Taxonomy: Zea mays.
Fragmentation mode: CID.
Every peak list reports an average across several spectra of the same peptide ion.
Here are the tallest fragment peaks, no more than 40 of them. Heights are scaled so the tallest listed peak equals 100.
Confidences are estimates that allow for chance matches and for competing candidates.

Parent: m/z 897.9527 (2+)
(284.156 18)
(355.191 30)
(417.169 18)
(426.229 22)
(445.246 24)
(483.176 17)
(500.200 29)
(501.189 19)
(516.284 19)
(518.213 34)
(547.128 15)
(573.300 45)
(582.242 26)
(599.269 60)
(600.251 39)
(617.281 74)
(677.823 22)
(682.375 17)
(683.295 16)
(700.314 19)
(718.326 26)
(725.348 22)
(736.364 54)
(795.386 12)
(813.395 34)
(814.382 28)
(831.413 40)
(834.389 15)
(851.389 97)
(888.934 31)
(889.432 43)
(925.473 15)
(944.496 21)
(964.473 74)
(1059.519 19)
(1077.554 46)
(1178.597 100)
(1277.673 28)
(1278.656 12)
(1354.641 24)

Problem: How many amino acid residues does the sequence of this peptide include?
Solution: Residue count: 18.

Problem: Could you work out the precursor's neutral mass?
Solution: Take the m/z, subtract 1.00728, multiply what remains by 2, and you get 1793.891 Da.

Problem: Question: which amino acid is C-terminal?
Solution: R = arginine.

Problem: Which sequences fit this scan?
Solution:
- SSGANTVTLLDYGAGNVR (confidence 99%)

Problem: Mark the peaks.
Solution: {"417.169": "b5", "445.246": "y4", "500.200": "b6-H2O", "501.189": "b6-NH3", "516.284": "y5", "518.213": "b6", "573.300": "y6", "599.269": "b7-H2O", "600.251": "b7-NH3", "617.281": "b7", "700.314": "b8-H2O", "718.326": "b8", "736.364": "y7", "813.395": "b9-H2O", "814.382": "b9-NH3", "831.413": "b9", "851.389": "y8", "888.934": "p-H2O^2", "889.432": "p-NH3^2", "944.496": "b10", "964.473": "y9", "1059.519": "b11", "1077.554": "y10", "1178.597": "y11", "1277.673": "y12", "1278.656": "y12 M+1"}